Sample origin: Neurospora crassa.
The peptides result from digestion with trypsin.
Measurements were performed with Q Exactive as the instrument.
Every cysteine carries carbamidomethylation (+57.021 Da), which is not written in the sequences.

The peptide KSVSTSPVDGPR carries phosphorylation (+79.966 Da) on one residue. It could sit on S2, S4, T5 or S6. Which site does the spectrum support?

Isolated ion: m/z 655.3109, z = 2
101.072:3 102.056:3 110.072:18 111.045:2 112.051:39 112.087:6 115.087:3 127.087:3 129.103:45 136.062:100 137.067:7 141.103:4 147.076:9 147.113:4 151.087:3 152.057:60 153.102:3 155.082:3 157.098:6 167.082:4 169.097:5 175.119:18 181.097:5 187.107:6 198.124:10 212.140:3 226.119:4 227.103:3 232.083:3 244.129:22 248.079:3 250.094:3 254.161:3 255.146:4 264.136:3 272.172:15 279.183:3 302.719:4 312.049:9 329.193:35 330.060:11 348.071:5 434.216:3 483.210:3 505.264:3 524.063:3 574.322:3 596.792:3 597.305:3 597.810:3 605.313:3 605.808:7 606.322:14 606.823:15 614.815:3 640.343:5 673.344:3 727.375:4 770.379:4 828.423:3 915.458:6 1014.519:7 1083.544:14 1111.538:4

S2 fits y9 at 915.458 and y10 at 1014.519; the alternative, S4, fails to. y8 at 828.423, y9 at 915.458 and y10 at 1014.519 will fit S2 but will not fit T5. y7 at 727.375, y9 at 915.458 and y10 at 1014.519 will fit S2 but will not fit S6. Answer: S2 (KS[Phospho]VSTSPVDGPR).

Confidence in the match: very high
Fragment assignments: 112.09 -> R-17 immonium, 175.12 -> y1, 198.12 -> b2-98, 254.16 -> y2-18, 255.15 -> y2-17, 272.17 -> y2, 329.19 -> y3, 606.32 -> precursor-98^2+, 606.82 -> precursor-98^2+ isotope, 640.34 -> y6, 727.38 -> y7, 828.42 -> y8, 915.46 -> y9, 1014.52 -> y10, 1083.54 -> y11-98